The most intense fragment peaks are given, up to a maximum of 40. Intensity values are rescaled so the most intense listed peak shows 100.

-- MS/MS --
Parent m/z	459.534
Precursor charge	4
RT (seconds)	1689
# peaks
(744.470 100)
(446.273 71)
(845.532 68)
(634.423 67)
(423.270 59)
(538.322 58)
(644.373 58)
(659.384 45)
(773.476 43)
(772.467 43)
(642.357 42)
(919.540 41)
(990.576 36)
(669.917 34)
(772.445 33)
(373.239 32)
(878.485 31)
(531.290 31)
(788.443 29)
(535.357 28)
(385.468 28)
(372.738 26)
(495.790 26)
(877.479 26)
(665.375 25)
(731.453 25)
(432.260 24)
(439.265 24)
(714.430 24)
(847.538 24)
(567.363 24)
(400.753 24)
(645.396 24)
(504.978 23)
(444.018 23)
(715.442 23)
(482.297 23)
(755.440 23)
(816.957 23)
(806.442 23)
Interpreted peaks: 423.27 y7(2+) | 439.27 internal-PNVK | 495.79 b9(2+) | 535.36 y4 | 567.36 internal-PNVKK | 634.42 y5 | 642.36 b12-NH3(2+) | 714.43 internal-PNVKKF | 731.45 y6-NH3 | 772.45 b7-H2O | 845.53 y7 | 877.48 b8 | 990.58 b9
Rank 1: AFKSRISSLPNVKKFL
Conf.: good
Molecular formula: C86H143N23O21 | Explained intensity: 34% | Measured neutral mass: 1834.107 Da

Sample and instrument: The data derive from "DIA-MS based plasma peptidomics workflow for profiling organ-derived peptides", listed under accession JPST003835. The biological source of the sample is Mus musculus. Sample conditions: material: liver; extract: endogenous peptide extract. No protease was used to prepare these peptides. Mass spectrometer: timsTOF HT.